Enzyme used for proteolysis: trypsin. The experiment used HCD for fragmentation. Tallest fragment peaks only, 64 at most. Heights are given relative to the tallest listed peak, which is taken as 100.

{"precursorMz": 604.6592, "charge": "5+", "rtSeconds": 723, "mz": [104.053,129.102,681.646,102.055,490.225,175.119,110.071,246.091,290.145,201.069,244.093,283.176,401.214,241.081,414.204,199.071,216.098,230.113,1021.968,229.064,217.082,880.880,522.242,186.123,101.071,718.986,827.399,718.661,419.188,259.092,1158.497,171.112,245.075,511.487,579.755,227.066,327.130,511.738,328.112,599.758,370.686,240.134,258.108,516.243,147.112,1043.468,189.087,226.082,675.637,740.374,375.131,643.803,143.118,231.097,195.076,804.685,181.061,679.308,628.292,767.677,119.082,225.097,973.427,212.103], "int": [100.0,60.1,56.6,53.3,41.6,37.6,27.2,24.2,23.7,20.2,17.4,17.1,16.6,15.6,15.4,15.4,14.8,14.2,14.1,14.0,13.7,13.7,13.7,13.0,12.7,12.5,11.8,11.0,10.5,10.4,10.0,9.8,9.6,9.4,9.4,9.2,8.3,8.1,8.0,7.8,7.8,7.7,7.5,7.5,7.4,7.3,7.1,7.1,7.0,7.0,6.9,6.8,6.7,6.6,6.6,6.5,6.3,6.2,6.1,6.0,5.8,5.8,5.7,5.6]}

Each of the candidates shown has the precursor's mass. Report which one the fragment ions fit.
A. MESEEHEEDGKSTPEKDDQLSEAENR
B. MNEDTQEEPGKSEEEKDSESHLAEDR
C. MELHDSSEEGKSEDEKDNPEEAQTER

B (MNEDTQEEPGKSEEEKDSESHLAEDR). Count the b and y ions that match: 1 for A, 20 for B and 1 for C.

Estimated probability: 0.99
Ion assignments: Q immonium 101.07; E immonium 102.06; M immonium 104.05; H immonium 110.07; y1 175.12; GK internal 186.12; DT-CO internal 189.09; DT-H2O internal 199.07; TQ-H2O internal 212.10; NE-CO internal 216.10; DT internal 217.08; SH internal 225.10; NE-H2O internal 226.08; ED-H2O internal 227.07; b2-NH3 229.06; TQ internal 230.11; EE-CO internal 231.10; EE-H2O internal 241.08; NE internal 244.09; ED internal 245.08; b2 246.09; QE internal 258.11; EE internal 259.09; PGK internal 283.18; y2 290.15; y6^2 370.69; b3 375.13; y7^2 414.20; y3 419.19; y4 490.23; y9^2 522.24; y10^2 579.76; PGKSEE internal 628.29; y11^2 643.80; y18^3 681.65; y6 740.37; y20^3 767.68; y7 827.40; y15^2 880.88; y17^2 973.43; y18^2 1021.97; y9 1043.47; y10 1158.50